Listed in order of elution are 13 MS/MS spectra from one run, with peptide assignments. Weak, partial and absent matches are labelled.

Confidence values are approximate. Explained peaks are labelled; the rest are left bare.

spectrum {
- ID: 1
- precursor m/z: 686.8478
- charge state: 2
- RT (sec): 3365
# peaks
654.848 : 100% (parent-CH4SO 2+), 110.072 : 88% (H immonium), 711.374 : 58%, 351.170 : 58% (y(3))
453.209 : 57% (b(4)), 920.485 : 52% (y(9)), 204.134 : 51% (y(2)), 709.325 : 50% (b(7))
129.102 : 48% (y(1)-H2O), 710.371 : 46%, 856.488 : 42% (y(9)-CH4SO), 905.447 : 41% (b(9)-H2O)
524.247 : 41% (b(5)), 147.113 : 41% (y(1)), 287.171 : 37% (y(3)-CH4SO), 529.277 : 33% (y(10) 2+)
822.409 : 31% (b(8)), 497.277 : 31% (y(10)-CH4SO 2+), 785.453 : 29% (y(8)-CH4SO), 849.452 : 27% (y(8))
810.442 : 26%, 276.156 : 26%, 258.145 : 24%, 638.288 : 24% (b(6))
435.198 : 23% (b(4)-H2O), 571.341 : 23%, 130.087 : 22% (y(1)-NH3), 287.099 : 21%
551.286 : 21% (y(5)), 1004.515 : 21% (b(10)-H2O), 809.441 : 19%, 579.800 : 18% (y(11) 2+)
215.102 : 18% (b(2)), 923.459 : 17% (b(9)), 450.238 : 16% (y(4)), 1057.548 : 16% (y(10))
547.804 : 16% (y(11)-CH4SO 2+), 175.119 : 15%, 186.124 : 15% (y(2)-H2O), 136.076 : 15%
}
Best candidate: S[+27.9949]VTHANALTVM[+15.9949]GK
How sure: about even, 50%
Not ruled out: [+27.9949]-SVTHANALTVM[+15.9949]GK (less likely, 35%)
Too few site-determining ions to place the modification firmly.

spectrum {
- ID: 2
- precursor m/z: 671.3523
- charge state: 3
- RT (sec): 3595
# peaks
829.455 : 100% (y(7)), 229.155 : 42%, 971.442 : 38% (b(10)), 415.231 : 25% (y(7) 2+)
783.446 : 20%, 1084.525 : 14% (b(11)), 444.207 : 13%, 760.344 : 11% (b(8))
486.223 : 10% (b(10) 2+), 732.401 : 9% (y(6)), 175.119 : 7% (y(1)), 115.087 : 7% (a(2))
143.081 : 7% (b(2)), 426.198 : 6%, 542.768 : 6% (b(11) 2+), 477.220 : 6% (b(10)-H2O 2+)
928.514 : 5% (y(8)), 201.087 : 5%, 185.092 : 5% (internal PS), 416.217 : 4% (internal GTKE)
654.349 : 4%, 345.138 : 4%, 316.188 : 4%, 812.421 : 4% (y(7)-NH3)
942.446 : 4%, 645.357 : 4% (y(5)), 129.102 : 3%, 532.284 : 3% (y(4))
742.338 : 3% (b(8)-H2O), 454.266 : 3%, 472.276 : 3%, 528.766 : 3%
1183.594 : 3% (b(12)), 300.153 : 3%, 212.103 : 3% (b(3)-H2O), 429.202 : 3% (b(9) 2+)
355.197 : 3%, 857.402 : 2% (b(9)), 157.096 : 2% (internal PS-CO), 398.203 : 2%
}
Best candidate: AASGTKEDPNLVPSISNK[+27.9949]R
How sure: more likely than not, 80%
Not ruled out: AASGTKEDPNLVPSIS[+27.9949]NKR (less likely, 10%)
Too few site-determining ions to place the modification firmly.

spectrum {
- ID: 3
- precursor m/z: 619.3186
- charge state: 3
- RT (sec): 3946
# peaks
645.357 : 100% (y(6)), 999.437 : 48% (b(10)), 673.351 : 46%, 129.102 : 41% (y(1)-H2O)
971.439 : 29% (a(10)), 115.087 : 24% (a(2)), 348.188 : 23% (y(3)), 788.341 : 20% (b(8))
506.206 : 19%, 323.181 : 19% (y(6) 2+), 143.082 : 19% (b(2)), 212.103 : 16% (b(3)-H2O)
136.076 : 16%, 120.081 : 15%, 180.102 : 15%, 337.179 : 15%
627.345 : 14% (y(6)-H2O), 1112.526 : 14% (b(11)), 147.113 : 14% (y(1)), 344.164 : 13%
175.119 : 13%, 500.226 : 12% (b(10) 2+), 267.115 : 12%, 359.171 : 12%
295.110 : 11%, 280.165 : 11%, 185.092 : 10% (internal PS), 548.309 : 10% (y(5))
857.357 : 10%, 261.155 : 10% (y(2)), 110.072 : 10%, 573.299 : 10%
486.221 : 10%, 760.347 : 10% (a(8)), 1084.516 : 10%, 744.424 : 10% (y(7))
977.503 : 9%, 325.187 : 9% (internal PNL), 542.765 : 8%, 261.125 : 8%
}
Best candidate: AASGT[+27.9949]KEDPNLVPSISNK
How sure: about even, 60%
Not ruled out: AAS[+27.9949]GTKEDPNLVPSISNK (less likely, 20%)
Too few site-determining ions to place the modification firmly.

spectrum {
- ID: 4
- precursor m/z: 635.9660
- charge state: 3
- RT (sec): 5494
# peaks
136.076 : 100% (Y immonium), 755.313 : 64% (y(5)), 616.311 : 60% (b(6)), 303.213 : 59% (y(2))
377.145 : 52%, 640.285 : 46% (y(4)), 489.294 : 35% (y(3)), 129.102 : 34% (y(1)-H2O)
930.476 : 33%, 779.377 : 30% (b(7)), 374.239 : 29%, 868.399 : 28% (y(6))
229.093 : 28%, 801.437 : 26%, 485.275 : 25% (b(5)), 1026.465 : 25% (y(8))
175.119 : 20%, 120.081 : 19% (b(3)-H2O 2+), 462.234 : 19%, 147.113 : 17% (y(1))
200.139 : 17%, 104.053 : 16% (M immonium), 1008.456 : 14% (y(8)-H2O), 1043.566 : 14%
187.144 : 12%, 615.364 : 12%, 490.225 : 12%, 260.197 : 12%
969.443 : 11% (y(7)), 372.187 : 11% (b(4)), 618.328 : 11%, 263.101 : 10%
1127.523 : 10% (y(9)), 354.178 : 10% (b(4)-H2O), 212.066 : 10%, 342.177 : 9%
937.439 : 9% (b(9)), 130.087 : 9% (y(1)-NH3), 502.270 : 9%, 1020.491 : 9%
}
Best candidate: KGADIMYTGTLDC[+47.9847]WRK
How sure: highly likely, 90%
Calculated mass: 1904.8761 Da; Residues whose order the peaks leave open: K1-D4

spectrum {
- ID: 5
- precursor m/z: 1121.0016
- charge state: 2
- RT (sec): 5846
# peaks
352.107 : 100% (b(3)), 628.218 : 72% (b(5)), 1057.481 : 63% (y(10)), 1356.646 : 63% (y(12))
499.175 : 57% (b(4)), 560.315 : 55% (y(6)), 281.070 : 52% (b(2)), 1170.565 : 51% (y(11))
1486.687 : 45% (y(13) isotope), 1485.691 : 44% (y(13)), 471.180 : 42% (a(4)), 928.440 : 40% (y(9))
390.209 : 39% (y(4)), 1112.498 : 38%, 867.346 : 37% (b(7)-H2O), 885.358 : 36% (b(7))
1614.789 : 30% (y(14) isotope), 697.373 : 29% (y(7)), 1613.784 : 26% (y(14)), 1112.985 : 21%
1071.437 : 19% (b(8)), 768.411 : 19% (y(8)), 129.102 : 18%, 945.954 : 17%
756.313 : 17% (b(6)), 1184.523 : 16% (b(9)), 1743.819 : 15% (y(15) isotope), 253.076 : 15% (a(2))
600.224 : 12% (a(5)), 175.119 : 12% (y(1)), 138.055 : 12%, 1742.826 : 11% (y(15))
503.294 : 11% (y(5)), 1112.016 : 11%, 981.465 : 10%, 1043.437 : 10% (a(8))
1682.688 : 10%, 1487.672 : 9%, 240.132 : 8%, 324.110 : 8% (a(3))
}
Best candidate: C[+39.9949]HAFEKEWIEC[+57.0215]AHGIGGTR
How sure: more likely than not, 75%

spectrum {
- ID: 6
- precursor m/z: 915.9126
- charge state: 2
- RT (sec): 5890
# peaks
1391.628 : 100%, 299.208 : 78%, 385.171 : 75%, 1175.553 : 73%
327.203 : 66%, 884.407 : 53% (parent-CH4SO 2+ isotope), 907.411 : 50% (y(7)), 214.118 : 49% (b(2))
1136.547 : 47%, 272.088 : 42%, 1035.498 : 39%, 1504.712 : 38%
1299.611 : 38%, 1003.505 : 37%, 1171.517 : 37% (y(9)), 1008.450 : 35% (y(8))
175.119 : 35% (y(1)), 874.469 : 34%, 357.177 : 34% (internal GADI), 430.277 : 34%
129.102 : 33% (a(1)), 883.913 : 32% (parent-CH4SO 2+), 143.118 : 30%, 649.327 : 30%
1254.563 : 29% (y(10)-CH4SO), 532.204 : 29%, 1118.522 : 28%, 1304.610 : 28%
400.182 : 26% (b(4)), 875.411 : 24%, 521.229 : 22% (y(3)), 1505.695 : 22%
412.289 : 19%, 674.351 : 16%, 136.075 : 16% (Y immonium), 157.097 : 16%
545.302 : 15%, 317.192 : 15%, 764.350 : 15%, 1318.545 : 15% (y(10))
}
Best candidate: K[+27.9949]GADIM[+15.9949]YTGTLDC[+57.0215]WR
How sure: more likely than not, 75%
Not ruled out: [+27.9949]-KGADIM[+15.9949]YTGTLDC[+57.0215]WR (less likely, 15%)
Too few site-determining ions to place the modification firmly.

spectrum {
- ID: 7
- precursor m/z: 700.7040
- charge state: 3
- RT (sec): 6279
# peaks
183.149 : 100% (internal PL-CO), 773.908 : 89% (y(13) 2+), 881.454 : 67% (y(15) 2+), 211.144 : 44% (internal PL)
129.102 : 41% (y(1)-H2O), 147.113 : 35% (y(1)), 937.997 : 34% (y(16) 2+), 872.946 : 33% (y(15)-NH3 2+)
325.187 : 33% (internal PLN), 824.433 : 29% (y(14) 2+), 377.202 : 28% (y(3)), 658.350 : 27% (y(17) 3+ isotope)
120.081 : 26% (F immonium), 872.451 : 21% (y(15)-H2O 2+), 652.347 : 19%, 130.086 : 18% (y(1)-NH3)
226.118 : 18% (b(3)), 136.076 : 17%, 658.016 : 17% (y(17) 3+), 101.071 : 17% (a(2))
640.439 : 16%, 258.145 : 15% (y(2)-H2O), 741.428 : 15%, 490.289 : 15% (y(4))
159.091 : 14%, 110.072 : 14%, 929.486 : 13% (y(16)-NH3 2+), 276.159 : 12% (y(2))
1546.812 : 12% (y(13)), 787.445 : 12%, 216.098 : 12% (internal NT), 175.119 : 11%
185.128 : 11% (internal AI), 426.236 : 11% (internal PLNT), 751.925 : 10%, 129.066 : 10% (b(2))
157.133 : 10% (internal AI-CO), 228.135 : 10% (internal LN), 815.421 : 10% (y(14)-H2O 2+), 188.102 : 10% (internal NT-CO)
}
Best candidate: GAPLNTPVT[+27.9949]EDRFAILTEK
How sure: more likely than not, 75%

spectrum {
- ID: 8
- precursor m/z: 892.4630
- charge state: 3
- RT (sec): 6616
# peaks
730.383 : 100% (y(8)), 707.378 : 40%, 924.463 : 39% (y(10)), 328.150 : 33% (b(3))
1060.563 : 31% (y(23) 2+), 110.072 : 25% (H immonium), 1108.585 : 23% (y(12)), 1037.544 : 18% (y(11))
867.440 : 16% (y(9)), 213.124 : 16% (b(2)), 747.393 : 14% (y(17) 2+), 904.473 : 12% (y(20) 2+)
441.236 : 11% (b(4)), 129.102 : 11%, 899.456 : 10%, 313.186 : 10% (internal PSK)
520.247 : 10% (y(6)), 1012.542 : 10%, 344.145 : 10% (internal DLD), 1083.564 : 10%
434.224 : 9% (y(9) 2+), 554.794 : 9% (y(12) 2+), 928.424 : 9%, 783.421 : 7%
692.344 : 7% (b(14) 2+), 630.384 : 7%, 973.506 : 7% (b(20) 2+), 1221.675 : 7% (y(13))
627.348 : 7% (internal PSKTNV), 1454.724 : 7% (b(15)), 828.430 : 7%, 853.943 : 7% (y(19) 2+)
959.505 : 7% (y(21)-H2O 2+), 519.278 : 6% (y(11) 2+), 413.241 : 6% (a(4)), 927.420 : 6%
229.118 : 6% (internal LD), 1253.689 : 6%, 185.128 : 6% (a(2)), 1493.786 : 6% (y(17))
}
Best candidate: [+27.9949]-ALDLDPSKTNVSGGAIALGHPLGGSGSR
How sure: highly likely, 85%
Calculated mass: 2674.3675 Da; Residues whose order the peaks leave open: A1-L2, P6-K8, N10-V11, S12-G14, P21-L22, G23-R28

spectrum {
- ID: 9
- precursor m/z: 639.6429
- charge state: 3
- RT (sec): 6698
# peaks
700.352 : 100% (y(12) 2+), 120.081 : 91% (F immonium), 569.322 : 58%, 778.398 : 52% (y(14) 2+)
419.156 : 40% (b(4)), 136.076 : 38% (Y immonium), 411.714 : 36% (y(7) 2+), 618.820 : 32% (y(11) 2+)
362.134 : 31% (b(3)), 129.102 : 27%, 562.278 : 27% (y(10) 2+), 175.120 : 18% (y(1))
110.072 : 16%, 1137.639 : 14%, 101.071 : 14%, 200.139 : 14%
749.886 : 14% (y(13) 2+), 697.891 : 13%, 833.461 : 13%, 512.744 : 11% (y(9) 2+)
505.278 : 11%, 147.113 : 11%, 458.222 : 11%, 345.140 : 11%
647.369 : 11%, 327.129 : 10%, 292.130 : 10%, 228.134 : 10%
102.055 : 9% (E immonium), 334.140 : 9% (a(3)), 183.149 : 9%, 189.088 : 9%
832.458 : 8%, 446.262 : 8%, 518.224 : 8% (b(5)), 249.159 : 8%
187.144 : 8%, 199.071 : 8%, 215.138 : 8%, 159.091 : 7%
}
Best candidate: [+27.9949]-GEFGVYLVSDGSSRPYR
How sure: highly likely, 90%
Calculated mass: 1915.9064 Da; Residues whose order the peaks leave open: G1-F3, S9-D10, G11-Y16

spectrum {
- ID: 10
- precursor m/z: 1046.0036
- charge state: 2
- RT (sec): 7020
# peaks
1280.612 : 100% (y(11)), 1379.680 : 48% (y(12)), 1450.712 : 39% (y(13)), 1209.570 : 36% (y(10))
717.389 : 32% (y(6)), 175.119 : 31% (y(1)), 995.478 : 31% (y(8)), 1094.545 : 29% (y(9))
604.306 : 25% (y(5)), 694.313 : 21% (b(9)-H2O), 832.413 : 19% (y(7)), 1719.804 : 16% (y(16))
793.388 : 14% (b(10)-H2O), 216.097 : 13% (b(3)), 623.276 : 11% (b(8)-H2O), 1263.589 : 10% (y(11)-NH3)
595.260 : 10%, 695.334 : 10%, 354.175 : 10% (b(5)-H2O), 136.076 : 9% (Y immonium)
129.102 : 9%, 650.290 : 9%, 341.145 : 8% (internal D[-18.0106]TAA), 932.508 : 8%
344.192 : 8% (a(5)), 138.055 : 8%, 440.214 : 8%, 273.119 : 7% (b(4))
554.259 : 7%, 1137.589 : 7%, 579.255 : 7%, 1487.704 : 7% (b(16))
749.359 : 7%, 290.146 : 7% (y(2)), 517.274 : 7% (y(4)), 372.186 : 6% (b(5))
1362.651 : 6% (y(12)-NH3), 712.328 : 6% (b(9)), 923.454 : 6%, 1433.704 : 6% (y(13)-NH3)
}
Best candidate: GTGGVD[-18.0106]TAAVADVYDISNIDR
How sure: about even, 55%
Not ruled out: GTGGVDT[-18.0106]AAVADVYDISNIDR (less likely, 30%)
Too few site-determining ions to place the modification firmly.

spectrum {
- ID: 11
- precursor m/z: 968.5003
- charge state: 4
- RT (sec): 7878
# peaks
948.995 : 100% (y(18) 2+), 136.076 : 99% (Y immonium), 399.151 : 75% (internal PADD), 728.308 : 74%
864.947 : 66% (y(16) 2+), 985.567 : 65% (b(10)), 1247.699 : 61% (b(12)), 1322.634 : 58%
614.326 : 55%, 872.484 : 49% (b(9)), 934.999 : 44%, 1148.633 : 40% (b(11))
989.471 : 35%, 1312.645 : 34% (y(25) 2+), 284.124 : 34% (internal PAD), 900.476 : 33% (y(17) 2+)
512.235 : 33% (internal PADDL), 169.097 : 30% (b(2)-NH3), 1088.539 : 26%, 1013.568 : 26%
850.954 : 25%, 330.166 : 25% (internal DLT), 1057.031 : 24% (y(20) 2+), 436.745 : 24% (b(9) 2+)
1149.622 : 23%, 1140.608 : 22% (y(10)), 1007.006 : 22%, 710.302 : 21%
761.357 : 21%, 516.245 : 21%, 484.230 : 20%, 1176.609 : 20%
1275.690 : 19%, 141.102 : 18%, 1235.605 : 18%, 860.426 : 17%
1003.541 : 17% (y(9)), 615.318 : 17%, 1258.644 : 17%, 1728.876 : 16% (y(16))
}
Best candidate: KGSITSVQAIYVPADDLTDPAPATTFAHLDATTVLS[+27.9949]R
How sure: less likely, 15%
Not ruled out: KGSITSVQAIYVPADDLTDPAPATTFAHLDAT[+27.9949]TVLSR (less likely, 10%); KGSITSVQAIYVPADDLTDPAPATTFAHLDATT[+27.9949]VLSR (less likely, 10%)
Too few site-determining ions to place the modification firmly.

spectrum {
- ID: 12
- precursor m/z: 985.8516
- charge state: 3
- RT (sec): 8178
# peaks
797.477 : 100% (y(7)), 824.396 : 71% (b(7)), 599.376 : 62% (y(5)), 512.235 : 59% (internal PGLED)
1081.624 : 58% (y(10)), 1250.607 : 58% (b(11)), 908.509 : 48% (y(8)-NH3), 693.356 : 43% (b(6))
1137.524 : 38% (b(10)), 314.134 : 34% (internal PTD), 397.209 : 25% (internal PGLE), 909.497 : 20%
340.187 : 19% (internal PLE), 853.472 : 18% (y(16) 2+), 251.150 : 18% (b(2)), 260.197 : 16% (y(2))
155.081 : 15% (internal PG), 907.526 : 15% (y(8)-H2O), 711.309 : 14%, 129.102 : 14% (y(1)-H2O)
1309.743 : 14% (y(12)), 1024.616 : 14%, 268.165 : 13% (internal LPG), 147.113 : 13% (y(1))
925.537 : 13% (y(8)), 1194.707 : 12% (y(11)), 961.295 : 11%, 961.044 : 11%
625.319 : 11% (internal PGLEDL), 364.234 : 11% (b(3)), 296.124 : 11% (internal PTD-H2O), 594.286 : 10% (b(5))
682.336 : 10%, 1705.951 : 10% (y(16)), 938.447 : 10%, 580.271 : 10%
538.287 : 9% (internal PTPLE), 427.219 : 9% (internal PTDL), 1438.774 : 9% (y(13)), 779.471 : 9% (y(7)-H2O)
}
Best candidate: IHIS[+27.9949]DVMPTDLPGLEDLGVQPTPLELK
How sure: highly likely, 85%
Calculated mass: 2954.5311 Da; Residues whose order the peaks leave open: I1-H2, S4-D5, P8-D10, P12-L14, G18-V19, P21-T22, P23-E25

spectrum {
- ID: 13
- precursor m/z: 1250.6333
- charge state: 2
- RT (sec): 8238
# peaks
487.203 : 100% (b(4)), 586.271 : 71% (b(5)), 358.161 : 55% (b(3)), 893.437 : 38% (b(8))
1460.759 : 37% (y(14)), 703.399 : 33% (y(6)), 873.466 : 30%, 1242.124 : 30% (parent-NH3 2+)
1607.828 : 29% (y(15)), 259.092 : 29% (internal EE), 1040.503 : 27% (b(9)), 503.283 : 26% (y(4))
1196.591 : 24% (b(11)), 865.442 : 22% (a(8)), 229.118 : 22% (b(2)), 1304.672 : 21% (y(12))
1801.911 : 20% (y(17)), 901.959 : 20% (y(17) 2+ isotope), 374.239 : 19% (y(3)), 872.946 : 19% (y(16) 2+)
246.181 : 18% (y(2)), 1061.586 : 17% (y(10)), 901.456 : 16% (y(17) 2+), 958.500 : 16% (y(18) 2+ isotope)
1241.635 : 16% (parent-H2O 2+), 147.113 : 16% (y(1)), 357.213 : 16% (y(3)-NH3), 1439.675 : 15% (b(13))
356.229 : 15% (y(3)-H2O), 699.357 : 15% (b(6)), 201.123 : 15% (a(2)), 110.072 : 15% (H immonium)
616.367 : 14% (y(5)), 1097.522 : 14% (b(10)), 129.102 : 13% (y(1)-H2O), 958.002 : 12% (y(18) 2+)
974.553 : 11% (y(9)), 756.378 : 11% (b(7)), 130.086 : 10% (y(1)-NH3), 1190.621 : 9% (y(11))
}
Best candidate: [+27.9949]-TVEEVLGHFGVNESTGLSLEQVK
How sure: highly likely, 90%
Calculated mass: 2499.2493 Da; Residues whose order the peaks leave open: T1-V2, T15-L17

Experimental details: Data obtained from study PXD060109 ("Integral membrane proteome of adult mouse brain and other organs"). Sample organism: Mus musculus. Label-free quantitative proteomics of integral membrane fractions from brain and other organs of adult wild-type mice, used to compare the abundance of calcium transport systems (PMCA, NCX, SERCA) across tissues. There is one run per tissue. Protease for the digest: trypsin.